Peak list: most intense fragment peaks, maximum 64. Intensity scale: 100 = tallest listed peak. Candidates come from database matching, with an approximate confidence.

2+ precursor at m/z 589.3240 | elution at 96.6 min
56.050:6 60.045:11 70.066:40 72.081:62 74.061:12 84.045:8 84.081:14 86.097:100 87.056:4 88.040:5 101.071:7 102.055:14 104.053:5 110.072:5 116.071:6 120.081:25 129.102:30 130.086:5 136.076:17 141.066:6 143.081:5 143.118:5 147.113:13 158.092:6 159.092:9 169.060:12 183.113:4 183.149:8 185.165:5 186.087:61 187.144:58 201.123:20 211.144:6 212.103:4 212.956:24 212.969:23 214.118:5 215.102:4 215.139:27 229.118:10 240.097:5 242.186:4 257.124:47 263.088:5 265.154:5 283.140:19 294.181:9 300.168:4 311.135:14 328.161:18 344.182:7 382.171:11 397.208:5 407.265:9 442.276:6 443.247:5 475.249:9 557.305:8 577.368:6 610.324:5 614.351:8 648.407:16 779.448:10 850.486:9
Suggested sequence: ANAAAMAAVLFK 99%
Chemical formula: C53H88N14O14S; Monoisotopic mass: 1176.6325 Da; Precursor error: +0.8 ppm; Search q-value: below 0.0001; Protein: Serine hydroxymethyltransferase (CNAG_04601, J9VY95); Residues: 337-348; Taxon: Cryptococcus neoformans; Precursor neutral mass: 1176.633 Da; Order taken from the database: A1-N2, A8-V9
What each peak is:
56.050 6 unknown
60.045 11 unknown
70.066 40 unknown
72.081 62 imm V
74.061 12 unknown
84.045 8 unknown
84.081 14 imm K-NH3
86.097 100 imm L/I
87.056 4 imm N
88.040 5 unknown
101.071 7 unknown
102.055 14 unknown
104.053 5 imm M
110.072 5 unknown
116.071 6 unknown
120.081 25 imm F
129.102 30 y(1)-H2O
130.086 5 y(1)-NH3
136.076 17 unknown
141.066 6 unknown
143.081 5 internal AA
143.118 5 unknown
147.113 13 y(1)
158.092 6 a(2)
159.092 9 unknown
169.060 12 b(2)-NH3
183.113 4 unknown
183.149 8 unknown
185.165 5 unknown
186.087 61 b(2)
187.144 58 unknown
201.123 20 unknown
211.144 6 unknown
212.103 4 unknown
212.956 24 unknown
212.969 23 unknown
214.118 5 internal AAA
215.102 4 unknown
215.139 27 unknown
229.118 10 unknown
240.097 5 b(3)-NH3
242.186 4 unknown
257.124 47 b(3)
263.088 5 unknown
265.154 5 unknown
283.140 19 unknown
294.181 9 y(2)
300.168 4 a(4)
311.135 14 b(4)-NH3
328.161 18 b(4)
344.182 7 unknown
382.171 11 b(5)-NH3
397.208 5 unknown
407.265 9 y(3)
442.276 6 unknown
443.247 5 unknown
475.249 9 unknown
557.305 8 unknown
577.368 6 y(5)
610.324 5 unknown
614.351 8 unknown
648.407 16 y(6)
779.448 10 y(7)
850.486 9 y(8)

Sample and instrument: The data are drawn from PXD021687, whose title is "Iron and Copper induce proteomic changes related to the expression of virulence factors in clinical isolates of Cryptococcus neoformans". The sample under study is from Cryptococcus neoformans VNI. Recorded for this sample: strain: clinical isolate 2807 (VNI); material: cytoplasmic protein extract of yeast cells; medium: minimal medium. Proteins were proteolysed with trypsin. Instrument = Q Exactive HF.